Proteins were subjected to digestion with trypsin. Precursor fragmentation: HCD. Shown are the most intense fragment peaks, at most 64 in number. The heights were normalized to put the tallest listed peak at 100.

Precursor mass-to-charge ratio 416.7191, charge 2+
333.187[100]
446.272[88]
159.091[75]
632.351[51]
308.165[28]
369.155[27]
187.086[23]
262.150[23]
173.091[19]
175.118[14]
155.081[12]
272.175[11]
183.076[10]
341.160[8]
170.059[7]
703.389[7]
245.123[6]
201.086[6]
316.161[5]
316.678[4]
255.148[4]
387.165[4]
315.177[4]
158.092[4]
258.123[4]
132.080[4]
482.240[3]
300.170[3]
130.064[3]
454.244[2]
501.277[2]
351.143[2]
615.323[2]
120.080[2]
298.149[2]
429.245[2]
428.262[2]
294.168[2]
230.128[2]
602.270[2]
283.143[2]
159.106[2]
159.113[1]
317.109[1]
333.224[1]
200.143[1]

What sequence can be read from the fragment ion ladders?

The 2+ precursor ion, m/z 416.7191, has neutral mass 831.424 Da.

y-ion ladder, read starting at the C-terminus, from H2O plus a proton (19.018):
y1 175.118: +156.100 = R
y2 262.150: +87.032 = S
y3 333.187: +71.037 = A
y4 446.272: +113.085 = L/I
y5 632.351: +186.079 = W
y6 703.389: +71.038 = A
Going from the last y ion to the whole peptide (MH+): 129.04 = E

With a proton (1.007) as the starting point, the b ladder from the N-terminus reads:
b2 201.086: +200.079 = possibly A + E
b3 387.165: +186.079 = W

The spectrum is assigned to EAWLASR, calculated mass 831.424 Da. Telling L from I takes more than these masses.

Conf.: very high, 99%
Assignments: {"y1-NH3": 158.09, "imm. W": 159.09, "a2": 173.09, "y1": 175.12, "b2-H2O": 183.08, "b2": 201.09, "int AW-CO": 230.13, "y2-NH3": 245.12, "int AW": 258.12, "y2": 262.15, "int WL-CO": 272.18, "int WL": 300.17, "y5-NH3^2": 308.17, "y3-H2O": 315.18, "y3-NH3": 316.16, "y5^2": 316.68, "y3": 333.19, "b3-H2O": 369.16, "b3": 387.17, "y4-H2O": 428.26, "y4-NH3": 429.25, "y4": 446.27, "b4-H2O": 482.24, "y5-NH3": 615.32, "y5": 632.35, "y6": 703.39}